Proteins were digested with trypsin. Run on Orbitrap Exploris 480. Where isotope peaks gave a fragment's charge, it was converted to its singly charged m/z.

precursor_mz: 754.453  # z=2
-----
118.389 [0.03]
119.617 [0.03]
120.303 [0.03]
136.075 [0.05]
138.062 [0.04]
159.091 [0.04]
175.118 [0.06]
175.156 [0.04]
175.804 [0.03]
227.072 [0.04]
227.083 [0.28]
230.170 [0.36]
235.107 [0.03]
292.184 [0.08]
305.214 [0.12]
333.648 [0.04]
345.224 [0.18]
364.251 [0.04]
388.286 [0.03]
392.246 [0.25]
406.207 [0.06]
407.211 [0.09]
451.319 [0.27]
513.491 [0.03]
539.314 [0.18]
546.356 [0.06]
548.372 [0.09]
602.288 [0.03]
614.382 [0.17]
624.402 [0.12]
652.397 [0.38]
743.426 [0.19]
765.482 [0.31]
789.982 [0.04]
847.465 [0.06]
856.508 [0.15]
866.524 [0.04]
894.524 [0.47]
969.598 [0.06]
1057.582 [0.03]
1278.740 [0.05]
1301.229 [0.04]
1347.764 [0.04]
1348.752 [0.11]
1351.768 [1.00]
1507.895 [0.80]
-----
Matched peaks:
m/z 451.319: y1 +K[TMTpro]
m/z 614.382: y2 +Y
m/z 743.426: y3 +E
m/z 856.508: y4 +L
m/z 969.598: y5 +L
m/z 392.246: b1 +[TMTpro]-S
m/z 539.314: b2 +F
m/z 652.397: b3 +L
m/z 765.482: b4 +L
m/z 894.524: b5 +E
m/z 1057.582: b6 +Y
m/z 364.251: a1
m/z 624.402: a3
m/z 866.524: a5
m/z 1507.895: parent
m/z 136.075: Y immonium
m/z 305.214: intact tag
Call: [TMTpro]-SFLLEYK[TMTpro]
Reliability: 0.99
Calculated mass: 1506.8943 Da | Bonds covered: 6 of 6 | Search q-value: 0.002 | Observed mass: 1506.891 Da